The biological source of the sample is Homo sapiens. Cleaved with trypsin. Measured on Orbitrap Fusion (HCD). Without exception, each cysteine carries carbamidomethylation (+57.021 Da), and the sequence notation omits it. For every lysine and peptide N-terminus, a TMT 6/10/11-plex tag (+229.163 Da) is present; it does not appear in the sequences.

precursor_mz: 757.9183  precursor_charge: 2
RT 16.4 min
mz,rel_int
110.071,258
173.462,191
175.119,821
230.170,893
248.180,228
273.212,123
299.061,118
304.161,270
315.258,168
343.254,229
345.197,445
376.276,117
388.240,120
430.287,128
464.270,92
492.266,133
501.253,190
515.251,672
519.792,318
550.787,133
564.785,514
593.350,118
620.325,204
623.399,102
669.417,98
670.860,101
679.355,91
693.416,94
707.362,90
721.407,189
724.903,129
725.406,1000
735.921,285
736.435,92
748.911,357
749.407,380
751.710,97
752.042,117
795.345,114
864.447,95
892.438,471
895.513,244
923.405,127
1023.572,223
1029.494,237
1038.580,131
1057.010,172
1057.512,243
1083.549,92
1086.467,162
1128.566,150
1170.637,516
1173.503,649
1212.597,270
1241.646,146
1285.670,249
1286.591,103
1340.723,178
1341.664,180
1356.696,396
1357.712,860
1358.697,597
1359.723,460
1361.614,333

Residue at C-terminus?
R = arginine.

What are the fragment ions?
175.119 (y1 +R), 623.399 (y5), 895.513 (y8 +SGQ), 1023.572 (y9 +Q), 1170.637 (y10 +F), 345.197 (b1 +D), 492.266 (b2 +F), 620.325 (b3 +Q), 707.362 (b4 +S), 892.438 (b6 +GQ), 1029.494 (b7 +H), 515.251 (b7^2), 1128.566 (b8 +V), 564.785 (b8^2), 1241.646 (b9 +I), 1340.723 (b10 +V), 670.860 (b10^2), 464.270 (a2), 864.447 (a6), 748.911 (parent-18^2), 749.407 (parent-17^2), 110.071 (immonium H), 230.170 (tag ion)

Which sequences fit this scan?
DFQSGQHVIVR
Confidence: secure